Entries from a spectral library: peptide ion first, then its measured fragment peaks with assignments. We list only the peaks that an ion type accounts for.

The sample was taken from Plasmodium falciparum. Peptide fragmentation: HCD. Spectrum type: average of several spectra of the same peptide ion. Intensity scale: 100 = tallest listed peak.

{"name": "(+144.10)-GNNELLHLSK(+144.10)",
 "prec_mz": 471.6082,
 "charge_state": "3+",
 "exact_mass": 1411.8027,
 "msms": [[110.072, 100, "imm(H)"], [145.108, 14, "tag ion"], [174.136, 2, "a1+"], [223.156, 9, "int(LH-CO)"], [251.151, 11, "int(LH)"], [291.216, 40, "y1+"], [314.700, 9, "y4++"], [316.175, 4, "b2+"], [360.237, 5, "y2-H2O+"], [378.248, 71, "y2+"], [402.222, 2, "a3+"], [413.191, 1, "b3-NH3+"], [419.273, 3, "y6-NH3++"], [430.218, 18, "b3+"], [461.748, 5, "b7++"], [473.323, 4, "y3-H2O+"], [491.333, 46, "y3+"], [531.266, 8, "a4+"], [542.234, 2, "b4-NH3+"], [559.261, 53, "b4+"], [628.393, 14, "y4+"], [644.351, 6, "a5+"], [655.318, 3, "b5-NH3+"], [672.346, 37, "b5+"], [741.478, 3, "y5+"], [785.430, 18, "b6+"]]}
Confidence in the match: 0.99

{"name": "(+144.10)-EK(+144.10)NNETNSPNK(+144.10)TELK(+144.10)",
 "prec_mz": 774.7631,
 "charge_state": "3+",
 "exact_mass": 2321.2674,
 "msms": [[145.108, 20, "tag ion"], [291.215, 100, "y1+"], [404.298, 55, "y2+"], [453.795, 12, "y5++"], [550.784, 11, "b7-H2O++"], [559.344, 81, "y7++"], [593.860, 15, "y8-H2O++"], [594.295, 14, "b8-H2O++"], [602.859, 31, "y8++"], [603.359, 34, "y8++ 13C"], [617.338, 37, "int(NK(+144.10)TE)"], [634.387, 29, "y4+"], [659.882, 17, "y9++"], [768.757, 29, "p-H2O+++"], [769.088, 69, "p-NH3+++"], [844.943, 13, "b11++"], [888.968, 11, "y13++"], [903.471, 15, "b5+"], [959.991, 12, "b13++"]]}
Confidence in the match: 0.99

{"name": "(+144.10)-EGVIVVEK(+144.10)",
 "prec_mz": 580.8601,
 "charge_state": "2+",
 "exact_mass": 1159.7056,
 "msms": [[129.103, 14, "int(GV-CO)"], [145.108, 44, "tag ion"], [157.098, 2, "int(GV)"], [185.165, 5, "int(VI-CO)"], [213.161, 7, "int(VI)"], [246.157, 19, "a1+"], [270.182, 10, "int(GVI)"], [274.153, 21, "b1+"], [291.216, 100, "y1+"], [312.229, 2, "int(VIV)"], [331.175, 22, "b2+"], [369.251, 5, "int(GVIV)"], [402.248, 67, "a3+"], [420.259, 44, "y2+"], [430.243, 76, "b3+"], [501.318, 3, "y3-H2O+"], [515.334, 8, "a4+"], [519.328, 45, "y3+"], [543.328, 42, "b4+"], [571.858, 5, "p-H2O++"], [614.403, 3, "a5+"], [618.397, 38, "y4+"], [642.397, 19, "b5+"], [731.481, 25, "y5+"], [741.466, 5, "b6+"], [830.551, 2, "y6+"], [870.508, 3, "b7+"], [887.573, 12, "y7+"]]}
Confidence in the match: 0.99

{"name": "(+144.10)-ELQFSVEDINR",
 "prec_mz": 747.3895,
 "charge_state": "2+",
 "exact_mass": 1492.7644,
 "msms": [[101.071, 8, "imm(Q)"], [102.055, 11, "imm(E)"], [145.108, 59, "tag ion"], [158.093, 9, "y1-NH3+"], [175.119, 51, "y1+"], [201.124, 9, "int(VE-CO)"], [228.135, 7, "int(IN)"], [229.119, 8, "int(VE)"], [242.151, 7, "int(LQ)"], [245.078, 6, "int(ED)"], [246.158, 52, "a1+"], [272.136, 20, "y2-NH3+"], [274.153, 95, "b1+"], [289.163, 12, "y2+"], [344.146, 6, "int(VED)"], [359.243, 8, "a2+"], [385.220, 9, "y3-NH3+"], [387.237, 49, "b2+"], [402.247, 100, "y3+"], [431.179, 7, "int(SVED)"], [487.302, 21, "a3+"], [500.247, 7, "y4-NH3+"], [515.297, 73, "b3+"], [517.276, 40, "y4+"], [634.372, 12, "a4+"], [646.318, 20, "y5+"], [662.366, 20, "b4+"], [731.388, 15, "b5-H2O+"], [738.386, 10, "p-H2O++"], [738.883, 16, "p-NH3++"], [745.387, 16, "y6+"], [830.457, 7, "b6-H2O+"], [832.419, 53, "y7+"], [979.487, 55, "y8+"], [1090.522, 15, "y9-NH3+"], [1092.535, 11, "b8+"], [1107.546, 24, "y9+"], [1220.631, 32, "y10+"]]}
Confidence in the match: 0.99

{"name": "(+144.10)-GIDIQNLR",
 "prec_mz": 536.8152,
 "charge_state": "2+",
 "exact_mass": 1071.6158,
 "msms": [[145.108, 21, "tag ion"], [158.092, 9, "y1-NH3+"], [174.134, 9, "a1+"], [175.119, 48, "y1+"], [202.130, 26, "b1+"], [271.178, 6, "y2-NH3+"], [287.220, 19, "a2+"], [288.204, 6, "y2+"], [315.215, 23, "b2+"], [385.220, 9, "y3-NH3+"], [402.245, 11, "y3+"], [430.243, 97, "b3+"], [530.306, 19, "y4+"], [543.327, 36, "b4+"], [643.390, 100, "y5+"], [671.386, 16, "b5+"], [758.413, 41, "y6+"], [785.426, 17, "b6+"], [871.501, 24, "y7+"]]}
Confidence in the match: 0.99

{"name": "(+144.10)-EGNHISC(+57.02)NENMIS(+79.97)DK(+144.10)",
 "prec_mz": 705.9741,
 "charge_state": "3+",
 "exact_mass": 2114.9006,
 "msms": [[102.055, 17, "imm(E)"], [110.072, 39, "imm(H)"], [133.044, 8, "imm(C(cam))"], [145.108, 18, "tag ion"], [216.099, 9, "int(NE-CO)"], [226.083, 12, "int(NE-H2O)"], [244.094, 15, "int(NE)"], [248.071, 8, "int(SC(+57.02))"], [291.216, 100, "y1+"], [291.643, 30, "b4++"], [348.185, 10, "b5++"], [382.696, 8, "b6-H2O++"], [391.701, 21, "b6++"], [406.242, 9, "y2+"], [445.219, 28, "b3+"], [475.266, 24, "y3-H3PO4+"], [528.738, 14, "b8++"], [554.283, 26, "a4+"], [582.278, 74, "b4+"], [588.350, 46, "y4-H3PO4+"], [593.260, 21, "b9++"], [641.769, 12, "b10-NH3++"], [650.282, 23, "b10++"], [695.363, 21, "b5+"], [719.392, 23, "y5-H3PO4+"], [833.438, 17, "y6-H3PO4+"], [1323.585, 7, "y10-H3PO4+"]]}
Confidence in the match: 0.99